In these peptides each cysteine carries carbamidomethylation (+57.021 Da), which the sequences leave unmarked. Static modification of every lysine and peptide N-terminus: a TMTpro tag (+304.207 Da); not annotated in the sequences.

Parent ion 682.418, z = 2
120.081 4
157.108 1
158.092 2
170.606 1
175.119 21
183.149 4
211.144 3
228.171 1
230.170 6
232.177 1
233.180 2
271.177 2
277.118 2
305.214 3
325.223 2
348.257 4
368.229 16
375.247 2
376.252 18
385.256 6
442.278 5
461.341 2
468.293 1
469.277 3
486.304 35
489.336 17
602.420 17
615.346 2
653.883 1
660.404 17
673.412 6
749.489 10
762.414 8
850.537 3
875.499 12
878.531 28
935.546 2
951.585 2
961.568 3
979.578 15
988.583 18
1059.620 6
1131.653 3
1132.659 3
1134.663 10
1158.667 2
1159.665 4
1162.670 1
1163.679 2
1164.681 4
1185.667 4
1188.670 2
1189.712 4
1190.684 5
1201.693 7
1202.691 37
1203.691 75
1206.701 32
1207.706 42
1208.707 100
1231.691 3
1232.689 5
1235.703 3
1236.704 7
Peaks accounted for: y1 +R (175.119); y3 +PL (385.256); y4 +T (486.304); y5 +E (615.346); y6 +F (762.414); y7 +I (875.499); y8 +I (988.583); b1 +A (376.252); b2 +I (489.336); b3 +I (602.420); b4 +F (749.489); b5 +E (878.531); b6 +T (979.578); b8 +PL (1189.712); y1-H2O (157.108); y1-NH3 (158.092); y2-NH3 (271.177); y3-NH3 (368.229); y4-H2O (468.293); y4-NH3 (469.277); b6-H2O (961.568); a1 (348.257); a2 (461.341); a5 (850.537); a6 (951.585); precursor-H2O(2+) (673.412); imm(F) (120.081); intact tag (305.214)
Hits:
* AIIFETPLR, near certain, 99%
Modifications: only the fixed ones | Monoisotopic mass: 1362.8196 Da | Backbone bonds with an ion: 7 of 8 | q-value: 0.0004 | Organism: Mus musculus | Cleavage: one end was not made by the enzyme

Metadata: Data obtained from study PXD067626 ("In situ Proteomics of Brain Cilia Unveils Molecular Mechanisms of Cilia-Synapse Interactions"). Sample species: Mus musculus. Experimental condition: extract: streptavidin-enriched biotinylated proteins; fraction: fraction 9. Cleaved with trypsin. For these spectra the fragmentation method was HCD.